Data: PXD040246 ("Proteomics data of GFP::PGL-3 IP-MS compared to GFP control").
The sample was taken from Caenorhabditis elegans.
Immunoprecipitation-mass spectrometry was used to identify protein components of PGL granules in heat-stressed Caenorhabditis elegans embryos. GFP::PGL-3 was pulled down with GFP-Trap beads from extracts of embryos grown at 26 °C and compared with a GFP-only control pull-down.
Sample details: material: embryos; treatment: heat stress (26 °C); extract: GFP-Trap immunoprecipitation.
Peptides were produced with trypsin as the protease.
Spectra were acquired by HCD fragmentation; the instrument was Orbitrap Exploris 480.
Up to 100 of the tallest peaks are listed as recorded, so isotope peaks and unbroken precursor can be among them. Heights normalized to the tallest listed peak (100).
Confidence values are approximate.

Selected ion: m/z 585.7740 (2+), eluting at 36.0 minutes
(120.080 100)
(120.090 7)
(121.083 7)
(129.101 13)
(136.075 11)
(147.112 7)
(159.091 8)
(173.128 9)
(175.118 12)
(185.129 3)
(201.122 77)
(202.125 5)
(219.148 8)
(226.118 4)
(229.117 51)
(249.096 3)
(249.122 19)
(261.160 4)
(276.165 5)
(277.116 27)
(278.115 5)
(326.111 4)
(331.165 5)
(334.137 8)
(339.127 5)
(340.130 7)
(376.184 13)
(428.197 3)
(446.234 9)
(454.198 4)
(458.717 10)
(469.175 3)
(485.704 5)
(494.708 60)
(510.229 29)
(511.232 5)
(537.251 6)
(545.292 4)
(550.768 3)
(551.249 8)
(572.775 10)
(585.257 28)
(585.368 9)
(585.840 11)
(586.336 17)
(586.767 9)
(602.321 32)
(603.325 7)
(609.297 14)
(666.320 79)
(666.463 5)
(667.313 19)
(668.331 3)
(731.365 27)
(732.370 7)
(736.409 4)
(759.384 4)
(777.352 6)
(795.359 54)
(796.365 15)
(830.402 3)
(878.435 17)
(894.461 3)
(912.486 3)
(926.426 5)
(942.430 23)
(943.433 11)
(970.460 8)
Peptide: DLFEGVSM(ox)TR
Posterior probability: 0.99
Next best: nothing close
Molecular formula: C49H79N13O18S; Precursor error: -4.5 ppm; Backbone bonds with an ion: 7 of 9; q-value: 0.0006; Protein match: GrpE protein homolog, mitochondrial (C34C12.8, Q18421); Protein's organism: Caenorhabditis elegans; Order not fixed by the main ion series: D1-L2, S7-M8
Assignments: 120.080 -> imm(F); 121.083 -> imm(F)+i; 175.118 -> y_1; 201.122 -> a_2; 202.125 -> a_2+i; 229.117 -> b_2; 249.122 -> FE-CO internal; 261.160 -> LF internal; 276.165 -> y_2; 277.116 -> FE internal; 334.137 -> FEG internal; 376.184 -> b_3; 446.234 -> y_4-CH4SO; 510.229 -> y_4; 511.232 -> y_4+i; 602.321 -> y_6-CH4SO; 603.325 -> y_6-CH4SO+i; 609.297 -> y_5; 666.320 -> y_6; 731.365 -> y_7-CH4SO; 732.370 -> y_7-CH4SO+i; 777.352 -> y_7-H2O; 795.359 -> y_7; 796.365 -> y_7+i; 878.435 -> y_8-CH4SO; 942.430 -> y_8; 943.433 -> y_8+i